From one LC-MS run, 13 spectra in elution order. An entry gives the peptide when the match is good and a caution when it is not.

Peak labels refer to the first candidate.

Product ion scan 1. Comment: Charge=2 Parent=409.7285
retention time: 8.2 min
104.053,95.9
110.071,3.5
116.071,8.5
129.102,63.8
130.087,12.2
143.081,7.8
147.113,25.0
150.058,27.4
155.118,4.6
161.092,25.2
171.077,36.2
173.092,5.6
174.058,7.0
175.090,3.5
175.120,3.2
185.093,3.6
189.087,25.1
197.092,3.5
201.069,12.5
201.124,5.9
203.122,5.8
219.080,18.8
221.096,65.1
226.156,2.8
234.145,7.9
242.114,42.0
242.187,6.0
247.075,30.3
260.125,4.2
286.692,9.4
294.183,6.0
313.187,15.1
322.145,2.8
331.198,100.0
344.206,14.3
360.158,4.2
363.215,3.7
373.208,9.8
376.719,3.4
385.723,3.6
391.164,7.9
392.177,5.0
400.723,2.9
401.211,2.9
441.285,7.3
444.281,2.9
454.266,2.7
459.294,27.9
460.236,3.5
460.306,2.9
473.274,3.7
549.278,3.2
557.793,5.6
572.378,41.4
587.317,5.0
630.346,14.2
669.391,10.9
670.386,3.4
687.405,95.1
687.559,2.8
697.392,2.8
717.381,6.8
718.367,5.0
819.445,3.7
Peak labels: 104.053 is imm M, 129.102 is y1-18, 130.087 is y1-17, 147.113 is y1, 185.093 is PS internal, 219.080 is a2, 226.156 is KP internal, 234.145 is y2, 242.187 is IK internal, 247.075 is b2, 286.692 is y5(2+), 313.187 is y3-18, 331.198 is y3, 344.206 is y6(2+), 360.158 is b3, 400.723 is p-18(2+), 401.211 is p-17(2+), 441.285 is y4-18, 454.266 is DIKP internal, 459.294 is y4, 572.378 is y5, 669.391 is y6-18, 687.405 is y6
Sequences that fit:
#1 MDIKPSK [0.99]
PTMs: none; Chemical formula: C35H63N9O11S; Precursor neutral mass: 817.442 Da; Residues whose order the peaks leave open: none

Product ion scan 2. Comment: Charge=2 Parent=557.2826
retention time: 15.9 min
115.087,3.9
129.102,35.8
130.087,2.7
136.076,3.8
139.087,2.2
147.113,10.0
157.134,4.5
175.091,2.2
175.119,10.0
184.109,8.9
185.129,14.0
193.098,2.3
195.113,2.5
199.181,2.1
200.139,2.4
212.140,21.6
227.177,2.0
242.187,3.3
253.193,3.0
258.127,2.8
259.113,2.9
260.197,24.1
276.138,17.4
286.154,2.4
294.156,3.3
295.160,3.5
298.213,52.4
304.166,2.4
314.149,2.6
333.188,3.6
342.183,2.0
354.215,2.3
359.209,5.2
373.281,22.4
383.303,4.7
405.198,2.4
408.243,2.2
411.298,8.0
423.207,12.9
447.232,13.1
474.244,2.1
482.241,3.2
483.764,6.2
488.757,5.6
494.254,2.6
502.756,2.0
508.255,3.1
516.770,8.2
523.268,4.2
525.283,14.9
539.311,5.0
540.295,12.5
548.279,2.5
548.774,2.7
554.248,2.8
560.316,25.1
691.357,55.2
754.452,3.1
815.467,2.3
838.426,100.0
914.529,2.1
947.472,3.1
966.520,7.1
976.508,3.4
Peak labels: 175.119 is y1, 212.140 is b2-64, 258.127 is b2-18, 259.113 is b2-17, 276.138 is b2, 333.188 is y3, 359.209 is b3-64, 405.198 is b3-18, 423.207 is b3, 447.232 is y4, 483.764 is y8(2+), 525.283 is p-64(2+), 548.279 is p-18(2+), 548.774 is p-17(2+), 554.248 is b4, 560.316 is y5, 691.357 is y6, 838.426 is y7, 966.520 is y8
Sequences that fit:
#1 M[Oxidation]KFMLNTGR [0.99]
PTMs: oxidation on M1; Chemical formula: C47H80N14O13S2; Precursor neutral mass: 1112.551 Da; Residues whose order the peaks leave open: T7-G8

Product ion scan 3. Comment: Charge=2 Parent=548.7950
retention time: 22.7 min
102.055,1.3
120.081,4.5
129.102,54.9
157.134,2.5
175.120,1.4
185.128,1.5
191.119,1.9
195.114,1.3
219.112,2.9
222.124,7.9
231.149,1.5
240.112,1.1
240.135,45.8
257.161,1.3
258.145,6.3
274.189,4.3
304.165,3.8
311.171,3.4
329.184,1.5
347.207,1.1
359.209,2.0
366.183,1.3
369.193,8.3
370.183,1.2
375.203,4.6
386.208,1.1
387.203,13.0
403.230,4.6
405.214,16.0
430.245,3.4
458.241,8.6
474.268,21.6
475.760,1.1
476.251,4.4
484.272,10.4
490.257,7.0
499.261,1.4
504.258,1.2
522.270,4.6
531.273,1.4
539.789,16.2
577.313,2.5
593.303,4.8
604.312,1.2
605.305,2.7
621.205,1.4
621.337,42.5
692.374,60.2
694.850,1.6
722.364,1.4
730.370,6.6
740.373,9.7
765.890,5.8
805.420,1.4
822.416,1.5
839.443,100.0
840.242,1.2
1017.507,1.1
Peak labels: 102.055 is a1, 120.081 is imm F, 191.119 is FA-28 internal, 219.112 is FA internal, 240.135 is b2-18, 257.161 is y2-17, 258.145 is b2, 274.189 is y2, 311.171 is y5(2+), 347.207 is KFA internal, 366.183 is FAF internal, 386.208 is y3-17, 387.203 is b3-18, 403.230 is y3, 405.214 is b3, 458.241 is b4-18, 474.268 is y4, 475.760 is y8-17(2+), 476.251 is b4, 484.272 is y8(2+), 490.257 is b8(2+), 504.258 is FAER internal, 539.789 is p-18(2+), 604.312 is y5-17, 605.305 is b5-18, 621.337 is y5, 692.374 is y6, 822.416 is y7-17, 839.443 is y7
Sequences that fit:
#1 EKFAFAERV [0.99]
PTMs: none; Chemical formula: C51H77N13O14; Precursor neutral mass: 1095.575 Da; Residues whose order the peaks leave open: none

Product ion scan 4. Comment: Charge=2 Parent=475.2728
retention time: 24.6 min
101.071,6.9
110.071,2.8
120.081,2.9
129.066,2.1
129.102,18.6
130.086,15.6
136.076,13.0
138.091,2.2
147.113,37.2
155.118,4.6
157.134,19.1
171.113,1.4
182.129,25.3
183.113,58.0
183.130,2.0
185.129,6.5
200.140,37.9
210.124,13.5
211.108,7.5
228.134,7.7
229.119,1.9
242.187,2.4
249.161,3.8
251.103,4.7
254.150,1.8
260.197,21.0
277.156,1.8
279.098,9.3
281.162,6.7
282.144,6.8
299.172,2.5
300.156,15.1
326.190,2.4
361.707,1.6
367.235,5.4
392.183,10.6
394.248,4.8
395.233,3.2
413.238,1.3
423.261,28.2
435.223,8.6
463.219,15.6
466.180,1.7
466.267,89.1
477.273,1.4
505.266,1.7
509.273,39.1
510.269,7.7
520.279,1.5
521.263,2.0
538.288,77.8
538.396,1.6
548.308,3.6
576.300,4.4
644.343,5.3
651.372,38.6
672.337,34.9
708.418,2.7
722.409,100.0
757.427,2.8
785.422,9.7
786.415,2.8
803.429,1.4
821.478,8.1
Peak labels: 101.071 is a1, 129.102 is y1-18, 130.086 is y1-17, 136.076 is imm Y, 147.113 is y1, 157.134 is AI-28 internal, 171.113 is VA internal, 185.129 is AI internal, 200.140 is a2, 210.124 is b2-18, 211.108 is b2-17, 228.134 is b2, 229.119 is ID internal, 242.187 is y2-18, 249.161 is YL-28 internal, 251.103 is DY-28 internal, 260.197 is y2, 277.156 is YL internal, 279.098 is DY internal, 281.162 is b3-18, 282.144 is b3-17, 299.172 is b3, 300.156 is AID internal, 326.190 is y5(2+), 361.707 is y6(2+), 392.183 is IDY internal, 394.248 is b4-18, 395.233 is b4-17, 423.261 is y3, 463.219 is AIDY internal, 466.267 is p-18(2+), 505.266 is IDYL internal, 509.273 is b5-18, 520.279 is y4-18, 521.263 is y4-17, 538.288 is y4, 651.372 is y5, 672.337 is b6-18, 722.409 is y6, 785.422 is b7-18, 803.429 is b7, 821.478 is y7
Sequences that fit:
#1 QVAIDYLK [0.99]
PTMs: none; Chemical formula: C44H72N10O13; Precursor neutral mass: 948.531 Da; Residues whose order the peaks leave open: none

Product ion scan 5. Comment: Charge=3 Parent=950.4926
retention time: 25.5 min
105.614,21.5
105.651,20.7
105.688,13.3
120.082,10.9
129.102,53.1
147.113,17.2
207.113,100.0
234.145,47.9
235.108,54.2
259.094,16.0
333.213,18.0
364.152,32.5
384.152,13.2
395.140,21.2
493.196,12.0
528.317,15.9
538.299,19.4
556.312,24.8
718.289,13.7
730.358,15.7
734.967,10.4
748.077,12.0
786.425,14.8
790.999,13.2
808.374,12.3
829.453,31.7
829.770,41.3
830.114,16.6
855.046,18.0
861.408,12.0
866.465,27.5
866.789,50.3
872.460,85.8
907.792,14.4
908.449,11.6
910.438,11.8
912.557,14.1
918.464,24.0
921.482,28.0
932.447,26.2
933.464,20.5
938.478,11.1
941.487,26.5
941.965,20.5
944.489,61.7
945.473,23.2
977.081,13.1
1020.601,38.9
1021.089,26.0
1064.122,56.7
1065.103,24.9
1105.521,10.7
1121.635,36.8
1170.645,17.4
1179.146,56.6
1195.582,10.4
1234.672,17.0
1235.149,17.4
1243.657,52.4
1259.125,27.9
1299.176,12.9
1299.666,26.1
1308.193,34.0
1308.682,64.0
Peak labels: 120.082 is imm F, 129.102 is y1-18, 147.113 is y1, 207.113 is a2, 234.145 is y2, 235.108 is b2, 259.094 is EE internal, 333.213 is y3, 364.152 is b3, 493.196 is b4, 718.289 is b13-18(2+), 790.999 is y15(2+), 855.046 is y16(2+), 872.460 is y24(3+), 912.557 is y17(2+), 921.482 is y25(3+), 944.489 is p-18(3+), 977.081 is y18(2+), 1020.601 is y19(2+), 1064.122 is y20(2+), 1121.635 is y21(2+), 1170.645 is y22-17(2+), 1179.146 is y22(2+), 1234.672 is y23-18(2+), 1235.149 is y23-17(2+), 1243.657 is y23(2+), 1259.125 is b23(2+), 1299.176 is y24-18(2+), 1299.666 is b24-18(2+), 1308.193 is y24(2+), 1308.682 is b24(2+)
Sequences that fit:
#1 SFEEDDSSEDKIALIAARPSLNKVSK [0.99]
PTMs: none; Chemical formula: C122H201N33O45; Precursor neutral mass: 2848.456 Da; Residues whose order the peaks leave open: I12-K23

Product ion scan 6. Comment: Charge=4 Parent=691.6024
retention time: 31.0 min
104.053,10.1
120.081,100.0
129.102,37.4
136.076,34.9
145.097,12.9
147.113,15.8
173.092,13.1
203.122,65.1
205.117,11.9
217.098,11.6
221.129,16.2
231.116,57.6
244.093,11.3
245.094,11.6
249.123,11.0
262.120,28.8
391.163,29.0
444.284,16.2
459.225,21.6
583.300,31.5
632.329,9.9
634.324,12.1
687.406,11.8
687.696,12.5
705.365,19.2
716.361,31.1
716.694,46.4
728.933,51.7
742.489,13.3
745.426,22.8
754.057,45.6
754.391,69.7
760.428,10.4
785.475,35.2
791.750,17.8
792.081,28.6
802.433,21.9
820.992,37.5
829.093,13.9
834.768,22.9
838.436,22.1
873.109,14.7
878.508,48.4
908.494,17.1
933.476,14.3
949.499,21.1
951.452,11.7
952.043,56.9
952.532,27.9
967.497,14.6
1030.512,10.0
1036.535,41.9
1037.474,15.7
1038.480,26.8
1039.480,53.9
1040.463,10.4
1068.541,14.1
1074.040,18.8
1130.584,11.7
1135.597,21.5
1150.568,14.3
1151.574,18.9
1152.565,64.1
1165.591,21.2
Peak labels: 120.081 is imm F, 129.102 is y1-18, 147.113 is y1, 245.094 is b2-17, 262.120 is b2, 391.163 is b3, 632.329 is y6, 716.361 is y20(3+), 716.694 is y20(3+) M+1, 754.057 is y21(3+), 754.391 is y21(3+) M+1, 760.428 is y7, 791.750 is y22(3+), 792.081 is y22(3+) M+1, 834.768 is y23(3+), 873.109 is b24(3+), 933.476 is y17(2+), 1030.512 is y19(2+), 1074.040 is y20(2+), 1130.584 is y21(2+)
Sequences that fit:
#1 FNEIISGHDITDKSGEFLKDELGAK [0.90]
PTMs: none; Chemical formula: C122H191N31O42; Precursor neutral mass: 2762.380 Da; Residues whose order the peaks leave open: F1-N2, G7-H8, D9-L18, D20-A24
Probably co-isolated: FTVSFDAATPSIK, charge 2, m/z 692.36; its peaks: 249.123 is b2, 444.284 is y4, 687.406 is y7, 802.433 is y8, 949.499 is y9, 1036.535 is y10, 1135.597 is y11

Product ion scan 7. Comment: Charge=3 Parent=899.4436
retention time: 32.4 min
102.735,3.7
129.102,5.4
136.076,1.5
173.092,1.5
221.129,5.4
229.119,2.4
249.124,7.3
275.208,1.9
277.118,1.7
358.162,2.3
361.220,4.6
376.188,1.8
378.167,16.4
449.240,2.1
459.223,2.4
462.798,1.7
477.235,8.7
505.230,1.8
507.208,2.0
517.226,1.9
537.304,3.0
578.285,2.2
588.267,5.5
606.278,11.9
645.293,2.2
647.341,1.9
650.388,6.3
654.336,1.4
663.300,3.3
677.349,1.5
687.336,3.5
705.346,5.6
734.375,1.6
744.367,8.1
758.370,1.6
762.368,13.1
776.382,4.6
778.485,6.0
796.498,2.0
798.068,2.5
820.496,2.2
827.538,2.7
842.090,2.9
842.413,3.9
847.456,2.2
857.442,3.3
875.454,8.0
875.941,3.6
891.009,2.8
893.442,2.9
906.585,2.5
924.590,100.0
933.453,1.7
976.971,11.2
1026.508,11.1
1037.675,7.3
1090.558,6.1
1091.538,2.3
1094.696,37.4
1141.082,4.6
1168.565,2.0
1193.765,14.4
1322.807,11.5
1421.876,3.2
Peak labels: 173.092 is b2, 361.220 is y3, 459.223 is y4-17, 517.226 is b5, 654.336 is y11(2+), 875.941 is y15(2+), 893.442 is p-18(3+), 933.453 is y16(2+), 976.971 is y17(2+), 1026.508 is y18(2+), 1090.558 is y19(2+), 1141.082 is y20(2+), 1168.565 is b21(2+)
Sequences that fit:
#1 TADQTKVSDNSLEATFERNLDSVR [0.90]
PTMs: none; Chemical formula: C111H182N34O44; Precursor neutral mass: 2695.309 Da; Residues whose order the peaks leave open: T1-A2, D3-Q4, N10-E13, A14-D21, S22-R24
Probably co-isolated: TFEVEVGIPPASALIKK, charge 2, m/z 900.02; its peaks: 249.124 is b2, 275.208 is y2, 378.167 is b3, 477.235 is b4, 606.278 is b5, 705.346 is b6, 762.368 is b7, 827.538 is y8, 875.454 is b8, 924.590 is y9, 1037.675 is y10, 1094.696 is y11, 1193.765 is y12, 1322.807 is y13, 1421.876 is y14

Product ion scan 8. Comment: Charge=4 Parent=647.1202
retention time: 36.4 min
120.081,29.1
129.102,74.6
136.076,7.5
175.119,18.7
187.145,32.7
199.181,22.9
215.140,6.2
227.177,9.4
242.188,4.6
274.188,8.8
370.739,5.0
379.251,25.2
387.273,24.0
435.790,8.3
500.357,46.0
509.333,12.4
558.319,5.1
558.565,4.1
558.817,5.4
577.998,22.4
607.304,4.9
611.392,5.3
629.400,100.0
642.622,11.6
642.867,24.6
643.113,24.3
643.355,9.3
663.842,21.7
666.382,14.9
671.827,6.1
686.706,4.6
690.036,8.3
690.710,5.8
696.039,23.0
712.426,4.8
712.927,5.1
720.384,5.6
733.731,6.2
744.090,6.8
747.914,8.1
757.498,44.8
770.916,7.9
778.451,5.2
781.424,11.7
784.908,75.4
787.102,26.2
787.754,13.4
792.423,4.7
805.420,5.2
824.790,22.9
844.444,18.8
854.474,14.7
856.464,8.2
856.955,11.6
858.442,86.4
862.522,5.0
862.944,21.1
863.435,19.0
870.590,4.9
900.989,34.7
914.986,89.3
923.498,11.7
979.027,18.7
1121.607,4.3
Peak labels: 120.081 is imm F, 175.119 is y1, 199.181 is a2, 227.177 is b2, 242.188 is LK internal, 274.188 is y2, 370.739 is y6-17(2+), 379.251 is y6(2+), 387.273 is y3, 435.790 is y7(2+), 500.357 is y4, 509.333 is y8(2+), 558.319 is y19(4+), 558.565 is y19(4+) M+1, 558.817 is y19(4+) M+2, 577.998 is y14(3+), 611.392 is y5-18, 629.400 is y5, 642.622 is p-18(4+), 642.867 is p-17(4+), 643.113 is p-17(4+) M+1, 663.842 is b12(2+), 696.039 is b18(3+), 720.384 is b13(2+), 733.731 is b19(3+), 744.090 is y19(3+), 757.498 is y6, 784.908 is b14(2+), 787.102 is y20(3+), 824.790 is y21(3+), 854.474 is b8, 858.442 is b15(2+), 870.590 is y7, 914.986 is b16(2+), 979.027 is b17(2+)
Sequences that fit:
#1 ILEGVRGENRSDIEFLKELIVR [0.99]
PTMs: none; Chemical formula: C114H193N33O35; Precursor neutral mass: 2584.452 Da; Residues whose order the peaks leave open: G4-E8, N9-D12

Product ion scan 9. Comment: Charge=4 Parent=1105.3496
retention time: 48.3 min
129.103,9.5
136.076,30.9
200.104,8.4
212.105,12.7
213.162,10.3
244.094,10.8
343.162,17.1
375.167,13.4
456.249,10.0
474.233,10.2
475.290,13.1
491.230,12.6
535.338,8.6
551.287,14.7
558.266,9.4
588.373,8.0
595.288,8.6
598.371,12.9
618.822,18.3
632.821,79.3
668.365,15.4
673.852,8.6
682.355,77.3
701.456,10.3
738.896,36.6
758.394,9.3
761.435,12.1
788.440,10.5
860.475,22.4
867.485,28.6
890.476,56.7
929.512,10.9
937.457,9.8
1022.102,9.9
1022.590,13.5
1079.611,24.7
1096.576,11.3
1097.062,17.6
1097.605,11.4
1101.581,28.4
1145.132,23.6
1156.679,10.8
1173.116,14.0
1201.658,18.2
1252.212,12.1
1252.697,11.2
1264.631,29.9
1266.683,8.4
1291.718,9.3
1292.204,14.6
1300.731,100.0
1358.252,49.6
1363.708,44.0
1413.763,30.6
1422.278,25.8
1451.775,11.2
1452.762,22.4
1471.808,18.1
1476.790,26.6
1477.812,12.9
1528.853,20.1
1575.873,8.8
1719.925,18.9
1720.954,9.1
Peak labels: 129.103 is y1-18, 136.076 is imm Y, 212.105 is PN internal, 213.162 is VI internal, 244.094 is QD internal, 343.162 is VQD internal, 375.167 is PNY internal, 456.249 is IVQD internal, 475.290 is y4, 551.287 is b9(2+), 558.266 is PTLMD internal, 588.373 is y5, 598.371 is b5, 632.821 is b10(2+), 673.852 is b11-17(2+), 682.355 is b11(2+), 701.456 is y6, 738.896 is b12(2+), 761.435 is b6, 788.440 is b13(2+), 867.485 is y25(3+), 890.476 is b7, 1022.102 is y20(2+), 1079.611 is y21(2+), 1101.581 is b9, 1145.132 is y22(2+), 1156.679 is y11, 1201.658 is y23(2+), 1252.212 is y24(2+), 1264.631 is b10, 1291.718 is y25-18(2+), 1292.204 is y25-17(2+), 1300.731 is y25(2+), 1358.252 is y26(2+), 1363.708 is b11, 1413.763 is y27-17(2+), 1422.278 is y27(2+), 1471.808 is y28(2+), 1476.790 is b12, 1575.873 is b13
Sequences that fit:
#1 LRSQIYEPNYVIVQDPTLMDSVDVTSGIKDGGIILINTLK [0.45]
#2 LRSQIYEPNYVIVQDPTLMDSVDVTSGLKDGGIILINTLK [0.45]
These differ only by I and L, which have the same mass.
Precursor neutral mass: 4417.369 Da

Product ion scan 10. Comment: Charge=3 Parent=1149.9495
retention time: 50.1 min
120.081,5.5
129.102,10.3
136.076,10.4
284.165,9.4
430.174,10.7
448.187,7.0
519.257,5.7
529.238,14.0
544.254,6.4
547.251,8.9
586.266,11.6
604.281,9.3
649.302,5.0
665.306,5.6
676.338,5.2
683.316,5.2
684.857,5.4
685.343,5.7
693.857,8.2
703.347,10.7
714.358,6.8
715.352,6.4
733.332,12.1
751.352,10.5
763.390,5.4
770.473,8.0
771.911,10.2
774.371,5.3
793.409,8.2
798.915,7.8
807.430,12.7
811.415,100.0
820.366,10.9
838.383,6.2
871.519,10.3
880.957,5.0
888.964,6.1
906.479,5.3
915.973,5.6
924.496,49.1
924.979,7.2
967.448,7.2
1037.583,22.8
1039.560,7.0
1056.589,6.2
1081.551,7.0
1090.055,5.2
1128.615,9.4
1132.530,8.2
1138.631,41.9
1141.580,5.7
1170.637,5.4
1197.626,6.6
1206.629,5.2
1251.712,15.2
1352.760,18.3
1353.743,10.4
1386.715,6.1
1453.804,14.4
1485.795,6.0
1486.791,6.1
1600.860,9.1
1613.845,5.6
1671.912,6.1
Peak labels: 120.081 is imm F, 129.102 is y1-18, 136.076 is imm Y, 284.165 is b3-18, 544.254 is y4, 665.306 is PGLMEH internal, 684.857 is b13-18(2+), 685.343 is b13-17(2+), 693.857 is b13(2+), 714.358 is y6, 763.390 is b15-17(2+), 770.473 is b7, 771.911 is b15(2+), 793.409 is y7-18, 798.915 is b16-17(2+), 807.430 is b16(2+), 811.415 is y7, 871.519 is b8, 888.964 is b17(2+), 906.479 is y8-18, 915.973 is b18-17(2+), 924.496 is y8, 1037.583 is y9, 1039.560 is b10-17, 1056.589 is b10, 1090.055 is b21-18(2+), 1138.631 is y10, 1170.637 is b11, 1197.626 is b23-17(2+), 1251.712 is y11, 1352.760 is y12, 1386.715 is b13, 1453.804 is y13, 1485.795 is b14, 1486.791 is b14 M+1, 1600.860 is y14, 1613.845 is b16, 1671.912 is y15
Sequences that fit:
#1 STLLNKLTNANSEVGAYAFTTLTIIPGLMEHK [0.99]
PTMs: none; Chemical formula: C154H251N39O48S; Precursor neutral mass: 3446.827 Da; Residues whose order the peaks leave open: S1-L7, N9-A10, S12-E13, G27-L28, M29-K32

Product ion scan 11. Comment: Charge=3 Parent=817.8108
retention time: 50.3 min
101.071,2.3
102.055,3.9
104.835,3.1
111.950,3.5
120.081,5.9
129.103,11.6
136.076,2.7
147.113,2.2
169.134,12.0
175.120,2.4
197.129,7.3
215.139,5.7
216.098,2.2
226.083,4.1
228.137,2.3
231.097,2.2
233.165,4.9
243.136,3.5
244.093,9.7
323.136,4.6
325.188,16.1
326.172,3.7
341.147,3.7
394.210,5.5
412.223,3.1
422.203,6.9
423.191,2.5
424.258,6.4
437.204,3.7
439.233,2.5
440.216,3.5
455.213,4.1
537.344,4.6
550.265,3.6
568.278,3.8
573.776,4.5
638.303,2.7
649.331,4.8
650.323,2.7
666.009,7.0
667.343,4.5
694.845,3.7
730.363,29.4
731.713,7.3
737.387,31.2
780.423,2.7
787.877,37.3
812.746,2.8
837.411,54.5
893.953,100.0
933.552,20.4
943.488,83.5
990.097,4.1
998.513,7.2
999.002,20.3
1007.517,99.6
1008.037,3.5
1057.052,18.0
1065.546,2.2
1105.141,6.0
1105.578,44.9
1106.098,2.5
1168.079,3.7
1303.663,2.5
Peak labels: 102.055 is a1, 129.103 is y1-18, 147.113 is y1, 215.139 is a2, 243.136 is b2, 326.172 is b3-18, 455.213 is b4-18, 933.552 is y17(2+), 990.097 is y18(2+), 1105.141 is y20(2+)
Sequences that fit:
#1 ELTELPVEELAEKVIAGEIKIK [0.60]
Precursor neutral mass: 2450.411 Da
Probably co-isolated: ENPVQVLVDALENSGPREETTR, charge 3, m/z 818.42; its peaks: 175.120 is y1, 244.093 is b2, 341.147 is b3, 440.216 is b4, 568.278 is b5, 667.343 is b6, 780.423 is b7

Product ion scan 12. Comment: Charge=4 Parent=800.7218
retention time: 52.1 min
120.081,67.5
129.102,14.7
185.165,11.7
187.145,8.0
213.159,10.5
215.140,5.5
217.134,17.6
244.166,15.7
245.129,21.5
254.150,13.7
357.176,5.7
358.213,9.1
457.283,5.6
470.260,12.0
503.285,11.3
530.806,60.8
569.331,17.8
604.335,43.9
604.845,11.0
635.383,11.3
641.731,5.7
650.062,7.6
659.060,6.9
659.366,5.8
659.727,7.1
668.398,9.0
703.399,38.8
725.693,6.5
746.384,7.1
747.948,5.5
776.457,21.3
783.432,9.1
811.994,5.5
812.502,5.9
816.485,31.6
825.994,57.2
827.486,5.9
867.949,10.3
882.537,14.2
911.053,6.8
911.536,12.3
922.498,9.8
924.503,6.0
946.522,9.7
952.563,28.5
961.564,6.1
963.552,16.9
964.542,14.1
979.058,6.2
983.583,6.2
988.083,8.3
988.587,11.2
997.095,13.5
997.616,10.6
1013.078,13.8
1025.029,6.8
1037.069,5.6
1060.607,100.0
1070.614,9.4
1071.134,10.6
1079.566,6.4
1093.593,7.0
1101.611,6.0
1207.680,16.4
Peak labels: 120.081 is imm F, 129.102 is y1-18, 185.165 is a2, 213.159 is b2, 217.134 is FP-28 internal, 244.166 is y2, 245.129 is FP internal, 357.176 is VEQ internal, 358.213 is PFI internal, 457.283 is PFIV internal, 470.260 is b4, 503.285 is y5, 530.806 is y10(2+), 569.331 is b5, 604.335 is y6, 668.398 is b6, 703.399 is y7, 747.948 is b14(2+), 776.457 is b15(2+), 783.432 is b7, 816.485 is y8, 825.994 is b16(2+), 882.537 is b17(2+), 911.053 is b18(2+), 911.536 is b8, 946.522 is y9-17, 952.563 is b28(3+), 961.564 is b19(2+), 963.552 is y9, 988.083 is b20-18(2+), 988.587 is b20-17(2+), 997.095 is b20(2+), 1060.607 is y10, 1070.614 is b21(2+), 1207.680 is y11
Sequences that fit:
#1 LVEQVVDKGSKVVIGVLGTAFPFIVTGTTPK [0.99]
PTMs: none; Chemical formula: C149H247N35O42; Precursor neutral mass: 3198.858 Da; Residues whose order the peaks leave open: L1-V2, E3-Q4, G9-I14, G27-T28, P30-K31

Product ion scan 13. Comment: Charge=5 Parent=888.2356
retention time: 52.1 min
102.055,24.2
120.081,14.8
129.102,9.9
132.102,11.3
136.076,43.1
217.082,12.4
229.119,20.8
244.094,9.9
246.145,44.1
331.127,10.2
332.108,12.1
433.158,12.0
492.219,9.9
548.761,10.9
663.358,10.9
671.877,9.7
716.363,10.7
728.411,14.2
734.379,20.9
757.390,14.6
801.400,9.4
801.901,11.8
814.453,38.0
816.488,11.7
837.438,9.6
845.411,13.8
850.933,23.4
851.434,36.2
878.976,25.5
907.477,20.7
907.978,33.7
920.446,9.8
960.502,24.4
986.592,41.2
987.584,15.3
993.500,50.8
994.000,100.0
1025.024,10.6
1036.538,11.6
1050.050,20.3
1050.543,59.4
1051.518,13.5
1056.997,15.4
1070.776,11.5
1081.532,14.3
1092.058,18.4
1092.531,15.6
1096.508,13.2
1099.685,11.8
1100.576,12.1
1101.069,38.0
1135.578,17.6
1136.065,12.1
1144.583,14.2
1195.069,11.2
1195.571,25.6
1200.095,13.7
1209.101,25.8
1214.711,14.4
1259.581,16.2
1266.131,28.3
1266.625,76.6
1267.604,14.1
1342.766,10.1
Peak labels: 102.055 is imm E, 120.081 is imm F, 129.102 is y1-18, 136.076 is imm Y, 492.219 is b10(2+), 548.761 is b11(2+), 663.358 is y12-17(2+), 671.877 is y12(2+), 716.363 is PKDVFE internal, 728.411 is y13(2+), 814.453 is y15(2+), 816.488 is y7, 878.976 is y16(2+), 960.502 is y17(2+), 986.592 is y9, 1025.024 is y18(2+), 1056.997 is b20(2+), 1081.532 is y28(3+), 1096.508 is b11, 1099.685 is y10, 1195.069 is b22(2+), 1195.571 is b12, 1214.711 is y11, 1259.581 is b23(2+), 1342.766 is y12
Sequences that fit:
#1 ASAM[Oxidation]DPSHVALVSMEMPKDVFEEYEGDIQDIGIDLEALKK [0.90]
PTMs: oxidation on M4; Chemical formula: C193H306N46O67S3; Precursor neutral mass: 4436.142 Da; Residues whose order the peaks leave open: A1-A10, S13-V20, F21-E22, G26-D27, G32-I33, D34-K40

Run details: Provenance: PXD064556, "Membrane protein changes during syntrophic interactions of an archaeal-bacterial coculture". Organisms in this study: Nitratidesulfovibrio vulgaris str. Hildenborough and Methanococcus maripaludis S2. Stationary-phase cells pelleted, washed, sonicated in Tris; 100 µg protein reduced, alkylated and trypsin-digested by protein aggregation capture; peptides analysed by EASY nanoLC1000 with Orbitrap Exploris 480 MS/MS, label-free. Experimental condition: treatment: monoculture; material: whole cells; medium: CCMA medium, anaerobic, 37 °C; time: stationary phase. The protein sample was treated with trypsin for digestion. The instrument in this experiment was Orbitrap Exploris 480; ions were fragmented by HCD.